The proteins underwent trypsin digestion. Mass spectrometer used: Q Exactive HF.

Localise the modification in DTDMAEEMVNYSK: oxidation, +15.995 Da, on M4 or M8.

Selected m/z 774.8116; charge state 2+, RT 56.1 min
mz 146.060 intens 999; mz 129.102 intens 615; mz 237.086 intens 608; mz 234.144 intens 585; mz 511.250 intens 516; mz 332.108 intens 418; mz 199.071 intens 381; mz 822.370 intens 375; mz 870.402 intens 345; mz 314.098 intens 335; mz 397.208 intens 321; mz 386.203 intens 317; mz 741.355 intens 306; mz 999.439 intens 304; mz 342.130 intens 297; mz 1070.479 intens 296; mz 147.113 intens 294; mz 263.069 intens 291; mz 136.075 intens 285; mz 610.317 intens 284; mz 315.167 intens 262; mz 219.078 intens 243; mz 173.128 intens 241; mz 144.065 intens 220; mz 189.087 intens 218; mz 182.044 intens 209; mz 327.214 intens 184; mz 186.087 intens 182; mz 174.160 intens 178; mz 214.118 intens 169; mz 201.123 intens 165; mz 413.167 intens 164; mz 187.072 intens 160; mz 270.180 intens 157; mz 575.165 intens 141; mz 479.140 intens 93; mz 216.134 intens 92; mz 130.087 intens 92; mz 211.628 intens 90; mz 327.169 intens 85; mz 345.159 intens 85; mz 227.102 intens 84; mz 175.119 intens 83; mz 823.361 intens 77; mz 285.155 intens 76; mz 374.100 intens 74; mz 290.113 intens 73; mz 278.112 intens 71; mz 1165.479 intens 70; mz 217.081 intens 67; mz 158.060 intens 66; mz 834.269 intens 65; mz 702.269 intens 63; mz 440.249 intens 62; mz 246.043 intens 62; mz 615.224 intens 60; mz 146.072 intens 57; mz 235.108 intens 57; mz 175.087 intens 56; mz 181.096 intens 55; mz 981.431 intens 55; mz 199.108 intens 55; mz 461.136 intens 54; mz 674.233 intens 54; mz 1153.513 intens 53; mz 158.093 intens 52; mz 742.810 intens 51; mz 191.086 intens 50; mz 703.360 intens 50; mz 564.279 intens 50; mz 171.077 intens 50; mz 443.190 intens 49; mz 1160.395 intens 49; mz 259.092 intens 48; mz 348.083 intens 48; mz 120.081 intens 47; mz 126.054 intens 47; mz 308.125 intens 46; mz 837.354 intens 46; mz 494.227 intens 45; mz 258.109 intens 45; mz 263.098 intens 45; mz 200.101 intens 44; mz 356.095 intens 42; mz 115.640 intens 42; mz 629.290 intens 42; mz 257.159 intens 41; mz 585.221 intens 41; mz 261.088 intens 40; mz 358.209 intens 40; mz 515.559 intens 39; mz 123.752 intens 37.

A modification at M4 accounts for y(6) at 741.355, y(7) at 870.402 and y(8) at 999.439, whereas one at M8 does not. It is on M4, making the peptide DTDM(ox)AEEMVNYSK.

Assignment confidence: 0.99
Matched peaks: 147.113 = y(1), 234.144 = y(2), 397.208 = y(3), 511.250 = y(4), 610.317 = y(5), 741.355 = y(6), 870.402 = y(7), 999.439 = y(8), 1070.479 = y(9), 217.081 = b(2), 332.108 = b(3), 479.140 = b(4), 129.102 = y(1)-H2O, 130.087 = y(1)-NH3, 216.134 = y(2)-H2O, 494.227 = y(4)-NH3, 981.431 = y(8)-H2O, 1153.513 = y(10)-CH4SO, 199.071 = b(2)-H2O, 314.098 = b(3)-H2O, 461.136 = b(4)-H2O, 615.224 = b(6)-CH4SO, 189.087 = a(2), 742.810 = precursor-CH4SO^2, 345.159 = internal-MVN, 136.075 = immonium Y